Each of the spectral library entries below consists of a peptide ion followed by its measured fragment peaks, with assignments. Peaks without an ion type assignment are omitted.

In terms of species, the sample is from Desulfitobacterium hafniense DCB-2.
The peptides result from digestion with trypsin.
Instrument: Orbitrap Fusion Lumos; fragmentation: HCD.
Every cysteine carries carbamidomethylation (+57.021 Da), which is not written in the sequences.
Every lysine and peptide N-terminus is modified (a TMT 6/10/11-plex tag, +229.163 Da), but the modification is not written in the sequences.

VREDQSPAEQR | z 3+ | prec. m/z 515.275
101.07; 5 = imm. Q
102.06; 6 = imm. E
112.09; 5 = imm. R-NH3
141.10; 5 = int PA-CO
158.09; 12 = y1-NH3
169.10; 8 = int PA
175.12; 42 = y1
230.17; 10 = whole tag
243.17; 12 = b2^2
286.15; 13 = y2-NH3
298.14; 7 = int PAE
300.66; 10 = y5^2
303.18; 63 = y2
307.70; 6 = b3^2
329.24; 9 = b1
365.21; 100 = b4^2
426.20; 5 = int PAEQ
429.24; 9 = b5^2
432.22; 6 = y3
468.32; 10 = b2-NH3
472.76; 12 = b6^2
503.26; 19 = y4
512.28; 7 = b7-H2O^2
521.28; 6 = b7^2
556.80; 18 = b8^2
557.30; 19 = b8^2 iso1
583.29; 5 = y5-NH3
597.36; 6 = b3-NH3
600.31; 52 = y5
621.32; 20 = b9^2
621.82; 23 = b9^2 iso1
687.34; 22 = y6
712.39; 18 = b4-NH3
729.41; 14 = b4
797.39; 5 = y7-H2O
798.38; 11 = y7-NH3
815.40; 28 = y7
840.44; 6 = b5-NH3
927.48; 6 = b6-NH3
928.48; 6 = b6-NH3 iso1
944.50; 5 = b6
Assignment confidence: 0.99

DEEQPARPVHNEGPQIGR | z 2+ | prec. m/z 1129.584
110.07; 21 = imm. H
175.12; 67 = y1
230.17; 31 = whole tag
232.14; 27 = y2
345.20; 46 = b1
446.25; 19 = a2
474.24; 25 = b2
570.34; 19 = y5
575.29; 34 = a3
577.27; 22 = int PVHNE
603.28; 56 = b3
627.36; 100 = y6
703.35; 48 = a4
731.34; 78 = b4
756.40; 25 = y7
828.45; 17 = y15^2
871.44; 30 = a6
899.44; 16 = b6
948.98; 23 = y17-NH3^2
957.48; 43 = b15^2
1007.50; 26 = y9
1038.51; 46 = b7-NH3
1121.08; 49 = precursor-NH3^2
1186.60; 19 = y11-NH3
1203.63; 86 = y11
1204.63; 92 = y11 iso1
1510.80; 27 = y14-NH3
1511.79; 38 = y14-NH3 iso1
Assignment confidence: 0.99

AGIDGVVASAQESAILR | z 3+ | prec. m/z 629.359
101.07; 3 = imm. Q
141.07; 2 = int AS-H2O
143.12; 3 = int GI-CO
158.09; 3 = y1-NH3
159.08; 6 = int AS
171.11; 3 = int GI
175.12; 21 = y1
200.10; 4 = int AQ
230.17; 6 = whole tag
258.11; 4 = int QE
270.11; 2 = int ESA-H2O
271.18; 7 = y2-NH3
272.16; 3 = int SAI
273.21; 2 = a1
287.14; 2 = int SAQ
288.12; 3 = int ESA
288.20; 9 = y2
301.21; 5 = b1
358.23; 9 = b2
399.73; 4 = y7-H2O^2
401.29; 6 = y3
416.18; 3 = int SAQE
443.32; 6 = a3
471.32; 12 = b3
472.33; 8 = y4
559.36; 26 = y5
586.34; 34 = b4
643.37; 100 = b5
670.39; 3 = y6-H2O
688.40; 23 = y6
714.44; 40 = a6
742.43; 96 = b6
798.45; 3 = y7-H2O
799.44; 8 = y7-NH3
813.51; 3 = a7
816.46; 23 = y7
841.50; 15 = b7
887.50; 15 = y8
912.54; 5 = b8
956.52; 2 = y9-H2O
974.53; 25 = y9
981.56; 3 = b9-H2O
999.57; 2 = b9
1027.56; 3 = y10-H2O
1028.56; 3 = y10-H2O iso1
1045.57; 19 = y10
1144.64; 4 = y11
Assignment confidence: 0.99

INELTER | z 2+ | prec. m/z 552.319
102.06; 9 = imm. E
112.09; 8 = imm. R-NH3
158.09; 15 = y1-NH3
175.12; 92 = y1
203.10; 6 = int TE-CO
213.09; 3 = int TE-H2O
216.10; 4 = int NE-CO
226.08; 4 = int NE-H2O
230.17; 81 = whole tag
231.10; 11 = int TE
244.09; 18 = int NE
287.14; 10 = y2-NH3
304.16; 7 = y2
315.26; 19 = a1
343.26; 25 = b1
357.18; 11 = int NEL
388.18; 11 = y3-NH3
405.21; 6 = y3
457.30; 28 = b2
501.27; 4 = y4-NH3
518.30; 26 = y4
543.31; 9 = precursor-H2O^2
543.81; 8 = precursor-NH3^2
558.35; 30 = a3
586.34; 100 = b3
647.34; 6 = y5
671.43; 12 = a4
699.43; 46 = b4
744.35; 10 = y6-NH3
761.38; 37 = y6
772.48; 5 = a5
782.46; 15 = b5-H2O
800.47; 26 = b5
901.52; 5 = a6
929.52; 10 = b6
Assignment confidence: 0.99

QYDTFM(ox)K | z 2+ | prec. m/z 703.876
230.17; 94 = whole tag
330.24; 23 = a1
358.23; 37 = b1
376.28; 23 = y1
459.32; 12 = y2-CH4SO
493.30; 9 = a2
521.30; 8 = b2
606.38; 7 = y3-CH4SO
636.32; 49 = b3
671.88; 100 = precursor-CH4SO^2
707.43; 28 = y4-CH4SO
737.37; 19 = b4
771.43; 8 = y4
822.46; 12 = y5-CH4SO
856.44; 38 = a5
884.44; 12 = b5
985.52; 11 = y6-CH4SO
Assignment confidence: 0.99